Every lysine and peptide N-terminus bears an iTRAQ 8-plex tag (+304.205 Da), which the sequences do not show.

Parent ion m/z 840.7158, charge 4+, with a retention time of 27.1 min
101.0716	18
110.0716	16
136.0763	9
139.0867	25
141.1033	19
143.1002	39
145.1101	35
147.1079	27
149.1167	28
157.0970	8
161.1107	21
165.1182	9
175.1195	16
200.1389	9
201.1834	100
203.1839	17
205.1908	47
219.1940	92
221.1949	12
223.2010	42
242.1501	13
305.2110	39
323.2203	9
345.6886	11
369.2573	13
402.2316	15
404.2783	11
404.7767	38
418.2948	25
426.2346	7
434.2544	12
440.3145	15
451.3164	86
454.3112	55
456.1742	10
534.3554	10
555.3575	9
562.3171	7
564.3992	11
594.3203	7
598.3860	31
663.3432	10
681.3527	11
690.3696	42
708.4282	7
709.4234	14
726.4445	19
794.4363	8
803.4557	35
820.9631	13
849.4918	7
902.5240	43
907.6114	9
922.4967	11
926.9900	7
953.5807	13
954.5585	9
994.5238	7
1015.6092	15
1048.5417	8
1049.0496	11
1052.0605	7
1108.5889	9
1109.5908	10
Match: GTMSLQAGASKPDENPTINIQFK
How sure: confident
Competing matches: none
PTMs: only the fixed ones
Formula: C126[13C]21H243N38[15N]3O45S
Error: +0.5 ppm
Matched intensity: 22%
Bonds covered: 9 of 22
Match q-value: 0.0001
Observed mass: 3358.834 Da
Residues whose order the peaks leave open: G1-M3, A7-K11, P12-N15, P16-I20
Ions assigned: y1 451.3164, y2 598.3860, y3 726.4445, b3 594.3203, b4 681.3527, b5 794.4363, b6 922.4967, b11²⁺ 820.9631, b15²⁺ 1048.5417, y3-H2O 708.4282, y3-NH3 709.4234, b4-H2O 663.3432, imm(Q) 101.0716, cleaved tag 305.2110, b15²⁺ 13C 1049.0496

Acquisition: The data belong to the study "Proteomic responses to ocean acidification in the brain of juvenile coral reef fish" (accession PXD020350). The material is from Acanthochromis polyacanthus. Cleavage enzyme: trypsin. Instrument for these spectra: Q Exactive HF.